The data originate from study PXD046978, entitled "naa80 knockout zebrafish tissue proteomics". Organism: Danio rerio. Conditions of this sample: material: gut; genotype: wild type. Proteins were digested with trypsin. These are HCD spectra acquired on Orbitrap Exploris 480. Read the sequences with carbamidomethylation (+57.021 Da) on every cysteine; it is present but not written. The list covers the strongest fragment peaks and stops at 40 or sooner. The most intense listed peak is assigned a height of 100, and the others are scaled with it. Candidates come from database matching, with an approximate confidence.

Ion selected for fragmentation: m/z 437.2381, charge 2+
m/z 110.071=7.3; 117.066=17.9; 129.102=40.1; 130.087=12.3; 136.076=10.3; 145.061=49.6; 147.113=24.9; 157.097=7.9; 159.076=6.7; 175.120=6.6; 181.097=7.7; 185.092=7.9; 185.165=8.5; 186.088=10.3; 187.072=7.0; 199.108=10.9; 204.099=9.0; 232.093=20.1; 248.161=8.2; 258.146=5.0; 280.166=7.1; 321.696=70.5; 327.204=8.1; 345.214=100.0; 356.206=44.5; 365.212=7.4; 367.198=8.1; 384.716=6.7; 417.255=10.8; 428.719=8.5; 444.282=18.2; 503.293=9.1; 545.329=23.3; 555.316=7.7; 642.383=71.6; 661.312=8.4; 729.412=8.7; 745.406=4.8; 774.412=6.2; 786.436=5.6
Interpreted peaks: 147.113 (y1); 248.161 (y2); 345.214 (y3); 444.282 (y4); 545.329 (y5); 642.383 (y6); 321.696 (y6(2+)); 729.412 (y7); 365.212 (y7(2+)); 786.436 (y8); 145.061 (b2); 232.093 (b3); 129.102 (y1-18); 130.087 (y1-17); 327.204 (y3-18); 356.206 (y7-18(2+)); 384.716 (y8-18(2+)); 117.066 (a2); 204.099 (a3); 157.097 (int. SP-28); 181.097 (int. PT-18); 185.092 (int. SP); 199.108 (int. PT)
Top hit: SGSPTVPTK, probability 99%
Elemental formula: C37H64N10O14
Theoretical neutral mass: 872.4603 Da
Mass error: +1.5 ppm
Matched intensity: 81%
Precursor neutral mass: 872.462 Da